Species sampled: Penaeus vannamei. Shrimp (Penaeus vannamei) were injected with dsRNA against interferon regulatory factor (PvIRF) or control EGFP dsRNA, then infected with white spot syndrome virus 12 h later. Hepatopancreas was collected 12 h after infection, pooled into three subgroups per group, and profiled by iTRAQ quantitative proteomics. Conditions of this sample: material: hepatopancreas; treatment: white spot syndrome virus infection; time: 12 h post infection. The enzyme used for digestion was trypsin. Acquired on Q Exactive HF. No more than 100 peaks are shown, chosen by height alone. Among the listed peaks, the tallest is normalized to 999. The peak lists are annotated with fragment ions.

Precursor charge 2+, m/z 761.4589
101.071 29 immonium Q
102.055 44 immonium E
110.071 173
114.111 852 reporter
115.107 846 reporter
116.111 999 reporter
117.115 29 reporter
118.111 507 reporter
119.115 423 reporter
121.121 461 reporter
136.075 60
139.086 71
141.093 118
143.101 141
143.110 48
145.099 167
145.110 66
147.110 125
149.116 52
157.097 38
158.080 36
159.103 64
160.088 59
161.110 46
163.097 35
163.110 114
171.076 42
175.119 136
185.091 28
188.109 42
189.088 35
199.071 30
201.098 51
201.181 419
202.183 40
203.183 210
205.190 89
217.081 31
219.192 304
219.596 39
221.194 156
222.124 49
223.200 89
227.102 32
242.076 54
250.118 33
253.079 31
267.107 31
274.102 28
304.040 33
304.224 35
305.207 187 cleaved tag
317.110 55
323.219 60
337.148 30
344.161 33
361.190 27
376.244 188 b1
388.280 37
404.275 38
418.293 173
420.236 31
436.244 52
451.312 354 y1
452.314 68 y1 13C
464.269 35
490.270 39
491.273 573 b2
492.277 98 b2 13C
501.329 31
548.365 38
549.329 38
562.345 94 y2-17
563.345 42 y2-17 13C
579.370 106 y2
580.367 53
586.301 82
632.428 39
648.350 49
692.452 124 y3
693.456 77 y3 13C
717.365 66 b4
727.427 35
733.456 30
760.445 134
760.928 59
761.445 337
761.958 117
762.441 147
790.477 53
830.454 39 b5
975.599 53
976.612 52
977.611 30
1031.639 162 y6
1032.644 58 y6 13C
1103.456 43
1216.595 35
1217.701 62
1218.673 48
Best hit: [+304.2054]-ADPEILQK[+304.2054]
Confidence: confident
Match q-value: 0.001 | Protein: Condensation domain-containing protein (C7M84_019333, A0A3R7SIT6) | Protein positions: 268-275 | Species: Penaeus vannamei | Precursor neutral mass: 1520.903 Da | Residues whose order the peaks leave open: P3-E4